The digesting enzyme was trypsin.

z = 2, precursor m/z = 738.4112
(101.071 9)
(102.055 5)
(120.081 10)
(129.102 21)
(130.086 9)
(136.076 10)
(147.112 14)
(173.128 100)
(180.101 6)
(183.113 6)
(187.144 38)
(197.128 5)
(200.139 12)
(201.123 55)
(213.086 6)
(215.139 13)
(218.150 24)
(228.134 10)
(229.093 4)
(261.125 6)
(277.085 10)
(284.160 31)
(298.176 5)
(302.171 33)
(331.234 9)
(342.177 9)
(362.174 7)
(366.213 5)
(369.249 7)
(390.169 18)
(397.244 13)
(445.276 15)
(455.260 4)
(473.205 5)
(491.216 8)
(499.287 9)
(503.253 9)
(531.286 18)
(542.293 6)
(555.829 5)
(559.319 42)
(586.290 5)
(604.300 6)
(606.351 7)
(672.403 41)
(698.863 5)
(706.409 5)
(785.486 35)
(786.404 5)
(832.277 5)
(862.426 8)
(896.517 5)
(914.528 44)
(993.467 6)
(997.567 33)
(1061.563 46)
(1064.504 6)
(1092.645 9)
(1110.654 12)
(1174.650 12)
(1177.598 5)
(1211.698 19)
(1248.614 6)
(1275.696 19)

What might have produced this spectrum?
TVTLM(ox)ELINNIAK - confident, 99%

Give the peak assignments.
E immonium at 102.055 | y1-H2O at 129.102 | y1-NH3 at 130.086 | y1 at 147.112 | a2 at 173.128 | b2-H2O at 183.113 | TL-CO internal at 187.144 | TL-H2O internal at 197.128 | y2-H2O at 200.139 | b2 at 201.123 | TL internal at 215.139 | y2 at 218.150 | IN internal at 228.134 | NN internal at 229.093 | LM(ox) internal at 261.125 | M(ox)E internal at 277.085 | b3-H2O at 284.160 | b3 at 302.171 | y3 at 331.234 | INN internal at 342.177 | TLM(ox) internal at 362.174 | LM(ox)E internal at 390.169 | b4-H2O at 397.244 | y4 at 445.276 | LINN internal at 455.260 | TLM(ox)E internal at 491.216 | y9-CH4SO(2+) at 499.287 | LM(ox)EL internal at 503.253 | y9(2+) at 531.286 | y5-NH3 at 542.293 | y5 at 559.319 | y6 at 672.403 | precursor-CH4SO(2+) at 706.409 | y7 at 785.486 | b7-H2O at 786.404 | y8-H2O at 896.517 | y8 at 914.528 | y9-CH4SO at 997.567 | y9 at 1061.563 | y10-CH4SO at 1110.654 | y10 at 1174.650 | y11-CH4SO at 1211.698 | y11 at 1275.696